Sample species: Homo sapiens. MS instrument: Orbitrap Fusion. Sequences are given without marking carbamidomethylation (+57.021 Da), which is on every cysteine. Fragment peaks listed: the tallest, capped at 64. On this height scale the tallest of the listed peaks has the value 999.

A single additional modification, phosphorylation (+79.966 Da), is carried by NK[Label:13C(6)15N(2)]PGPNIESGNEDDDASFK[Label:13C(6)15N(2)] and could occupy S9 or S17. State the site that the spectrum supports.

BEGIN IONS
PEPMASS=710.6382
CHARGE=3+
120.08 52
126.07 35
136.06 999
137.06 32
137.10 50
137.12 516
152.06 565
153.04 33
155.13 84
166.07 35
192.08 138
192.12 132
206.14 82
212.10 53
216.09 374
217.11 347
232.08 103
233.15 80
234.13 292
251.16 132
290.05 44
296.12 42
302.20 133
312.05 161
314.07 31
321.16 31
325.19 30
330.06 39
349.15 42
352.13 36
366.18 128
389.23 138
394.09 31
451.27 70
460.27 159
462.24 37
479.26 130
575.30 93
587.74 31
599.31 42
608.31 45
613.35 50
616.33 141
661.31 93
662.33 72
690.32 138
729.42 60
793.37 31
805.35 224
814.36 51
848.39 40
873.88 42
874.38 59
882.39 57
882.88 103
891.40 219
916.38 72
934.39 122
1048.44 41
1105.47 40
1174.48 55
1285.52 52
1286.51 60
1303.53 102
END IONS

NK[Label:13C(6)15N(2)]PGPNIES[Phospho]GNEDDDASFK[Label:13C(6)15N(2)], modified at S9. Ion evidence (y4 at 460.27, y6 at 690.32 and y7 at 805.35) fits S9, not S17.

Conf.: 99%
Annotation:
- imm. F, 120.08
- y1-H2O, 137.12
- y1, 155.13
- b2-H2O, 233.15
- b2-NH3, 234.13
- b2, 251.16
- y2, 302.20
- int(PNI), 325.19
- int(PGPN), 366.18
- y3, 389.23
- y4, 460.27
- int(PGPNI), 479.26
- y5, 575.30
- y11-H3PO4(2+), 587.74
- b6-NH3, 599.31
- int(PGPNIE), 608.31
- b6, 616.33
- y6, 690.32
- b7, 729.42
- y7, 805.35
- y15-H3PO4(2+), 814.36
- y17-H3PO4(2+), 891.40
- y8-H2O, 916.38
- y8, 934.39
- y9, 1048.44
- y10, 1105.47
- y11-H3PO4, 1174.48
- y12-H3PO4, 1303.53